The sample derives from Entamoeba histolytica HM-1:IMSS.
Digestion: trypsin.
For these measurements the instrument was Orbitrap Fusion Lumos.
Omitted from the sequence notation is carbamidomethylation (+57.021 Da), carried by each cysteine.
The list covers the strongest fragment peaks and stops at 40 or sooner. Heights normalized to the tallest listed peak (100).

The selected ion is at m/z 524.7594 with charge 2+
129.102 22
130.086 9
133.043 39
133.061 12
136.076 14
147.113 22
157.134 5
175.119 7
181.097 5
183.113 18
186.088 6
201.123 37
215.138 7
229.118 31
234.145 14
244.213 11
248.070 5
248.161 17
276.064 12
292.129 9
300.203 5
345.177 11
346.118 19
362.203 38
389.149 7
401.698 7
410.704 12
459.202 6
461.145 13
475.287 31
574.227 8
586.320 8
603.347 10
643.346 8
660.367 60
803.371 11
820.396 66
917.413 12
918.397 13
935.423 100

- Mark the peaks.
  147.113 [y1] | 248.161 [y2] | 362.203 [y3] | 475.287 [y4] | 603.347 [y5] | 660.367 [y6] | 820.396 [y7] | 410.704 [y7^2] | 935.423 [y8] | 229.118 [b2] | 389.149 [b3] | 574.227 [b5] | 129.102 [y1-H2O] | 130.086 [y1-NH3] | 345.177 [y3-NH3] | 586.320 [y5-NH3] | 643.346 [y6-NH3] | 803.371 [y7-NH3] | 401.698 [y7-H2O^2] | 917.413 [y8-H2O] | 918.397 [y8-NH3] | 201.123 [a2] | 186.088 [int(GQ)] | 248.070 [int(DC-CO)] | 276.064 [int(DC)] | 346.118 [int(CGQ)] | 459.202 [int(CGQL)] | 461.145 [int(DCGQ)] | 133.043 [immonium C(cam)]

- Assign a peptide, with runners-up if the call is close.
  IDCGQLNTK - high